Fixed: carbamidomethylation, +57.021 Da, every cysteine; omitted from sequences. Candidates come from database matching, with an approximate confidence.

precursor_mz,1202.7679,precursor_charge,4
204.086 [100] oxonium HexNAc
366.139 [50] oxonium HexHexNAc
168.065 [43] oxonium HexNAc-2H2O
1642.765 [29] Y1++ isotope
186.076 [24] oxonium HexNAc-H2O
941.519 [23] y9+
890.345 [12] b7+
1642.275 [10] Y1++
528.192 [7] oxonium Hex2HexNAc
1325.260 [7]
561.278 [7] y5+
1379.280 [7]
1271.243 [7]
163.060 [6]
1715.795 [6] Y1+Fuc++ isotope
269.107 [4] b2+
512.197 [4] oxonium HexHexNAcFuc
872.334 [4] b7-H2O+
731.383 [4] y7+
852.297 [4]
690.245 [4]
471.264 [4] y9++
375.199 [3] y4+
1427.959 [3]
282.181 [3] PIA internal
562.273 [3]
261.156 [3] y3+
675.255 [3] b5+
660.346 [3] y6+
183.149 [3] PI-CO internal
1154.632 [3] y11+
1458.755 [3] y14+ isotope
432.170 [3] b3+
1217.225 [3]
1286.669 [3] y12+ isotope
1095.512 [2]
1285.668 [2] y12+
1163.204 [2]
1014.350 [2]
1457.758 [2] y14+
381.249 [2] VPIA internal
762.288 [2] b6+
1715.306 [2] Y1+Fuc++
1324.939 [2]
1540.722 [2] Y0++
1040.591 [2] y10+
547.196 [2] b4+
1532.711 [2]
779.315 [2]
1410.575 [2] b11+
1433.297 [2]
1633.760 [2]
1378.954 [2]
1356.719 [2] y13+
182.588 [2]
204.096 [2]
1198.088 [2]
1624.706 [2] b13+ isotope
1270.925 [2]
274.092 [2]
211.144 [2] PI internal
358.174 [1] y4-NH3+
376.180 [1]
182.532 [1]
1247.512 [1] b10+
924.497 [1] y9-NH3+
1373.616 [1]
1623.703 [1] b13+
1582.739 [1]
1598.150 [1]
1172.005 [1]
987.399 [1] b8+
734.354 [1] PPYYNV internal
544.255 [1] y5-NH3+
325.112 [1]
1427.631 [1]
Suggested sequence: MHYDQSQPPYYN[+1727.6130]VTAMNVPIAVWNGGK
Confidence in the match: probable
Modified residues: an N-glycan of composition HexNAc3Hex6Fuc1 on N12 | Chemical formula: C205H311N39O89S2 | Mass error: -0.5 ppm | Bonds covered: 20 of 26 | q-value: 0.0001

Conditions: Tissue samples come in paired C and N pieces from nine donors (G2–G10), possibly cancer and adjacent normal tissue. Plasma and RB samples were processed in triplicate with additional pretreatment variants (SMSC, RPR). Digestion: trypsin. Fragmentation mode: HCD.